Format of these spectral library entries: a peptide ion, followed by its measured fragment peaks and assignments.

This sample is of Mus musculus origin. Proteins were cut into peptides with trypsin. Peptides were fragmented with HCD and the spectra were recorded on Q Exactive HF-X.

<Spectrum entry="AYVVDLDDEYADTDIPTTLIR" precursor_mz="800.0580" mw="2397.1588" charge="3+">
<Mz>1508.733 1490.704 1391.647 1379.715 1378.718 1360.696 1241.633 1240.621 1224.613 1217.639 1215.661 1198.644 1197.638 1144.623 1136.607 1094.465 1029.589 1028.554 1028.046 1020.442 974.504 957.531 928.551 921.370 910.454 865.476 813.530 757.387 754.367 700.436 696.307 695.900 695.387 687.307 630.773 603.389 588.210 586.329 585.296 547.739 523.225 502.336 497.320 488.247 433.246 426.166 413.238 403.146 360.104 350.721 334.176 311.172 261.124 235.108 233.129 226.119 212.103 207.113 187.144 183.149 175.119 171.113 169.098 167.081</Mz>
<I>2 4 2 2 2 2 2 2 2 2 7 4 4 10 5 5 9 9 5 7 3 4 12 3 3 25 14 7 6 100 4 10 17 5 7 8 4 7 8 7 7 5 3 4 3 3 3 3 4 12 19 7 6 30 9 7 16 19 7 6 12 4 5 4</I>
<label>"" "" "" "y12 M+1" "y12" "" "" "" "" "" "y11" "" "" "y10" "" "" "y9" "" "" "" "" "" "y8" "" "" "" "" "" "" "y6" "" "" "" "" "" "y5" "" "" "" "" "" "y4" "" "" "b4" "" "internal-IPTT" "internal-ADTD" "internal-DDE" "y6(2+)" "b3" "" "" "b2" "" "" "" "a2" "" "" "y1" "" "" ""</label>
</Spectrum>
How sure: 99%

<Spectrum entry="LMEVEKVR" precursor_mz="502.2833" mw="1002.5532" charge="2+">
<Mz>890.478 877.467 834.462 806.430 803.461 759.436 754.403 735.911 720.389 693.346 687.389 671.879 630.395 626.342 598.349 531.326 507.267 499.300 494.771 484.314 445.742 402.284 380.221 374.172 371.215 360.202 313.223 300.169 299.061 245.132 240.134 234.145 217.137 201.123 175.119 169.134 155.081 129.102 127.087 120.081 86.097 84.081 84.045 74.061 72.081 70.066</Mz>
<I>6 24 3 23 2 22 6 17 4 23 6 5 10 6 7 7 17 3 3 3 10 4 4 4 6 5 4 2 8 10 10 8 29 8 21 28 15 100 43 17 57 67 10 4 20 63</I>
<label>"y7" "" "" "" "" "y6" "" "" "" "" "" "" "y5" "" "" "y4" "" "" "" "" "y7(2+)" "y3" "y6(2+)" "b3" "y6-H2O(2+)" "" "" "" "" "b2" "" "" "a2" "" "y1" "" "" "" "" "" "imm(L/I)" "imm(K-NH3)" "imm(E-H2O)" "" "imm(V)" ""</label>
</Spectrum>
How sure: 99%

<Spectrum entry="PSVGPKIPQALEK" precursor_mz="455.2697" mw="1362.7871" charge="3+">
<Mz>991.591 975.569 938.464 934.524 926.562 878.511 872.424 851.513 813.398 812.452 798.462 796.383 780.409 721.440 685.388 681.354 666.355 633.874 590.357 582.280 571.353 566.330 540.824 539.285 495.254 460.278 424.272 410.239 396.263 382.247 348.190 343.197 341.181 297.156 283.176 229.118 226.155 217.137 201.123 175.119 147.113 136.076 129.102 120.081 110.072</Mz>
<I>1 2 7 2 2 3 7 2 1 4 4 29 7 6 58 23 10 18 7 20 8 17 8 7 9 11 8 11 9 8 9 30 10 13 21 25 28 12 24 25 29 26 100 34 28</I>
<label>"" "b10" "" "" "y8" "" "" "" "" "" "y7" "" "" "" "y6" "" "" "y12(2+)" "y11(2+)" "" "" "b6" "y10(2+)" "internal-PQALE" "" "y4" "" "internal-IPQA" "internal-GPKI" "internal-VGPK" "" "y6(2+)" "b4" "internal-PQA" "internal-GPK" "" "" "" "" "" "y1" "" "y1-H2O" "" ""</label>
</Spectrum>
How sure: 99%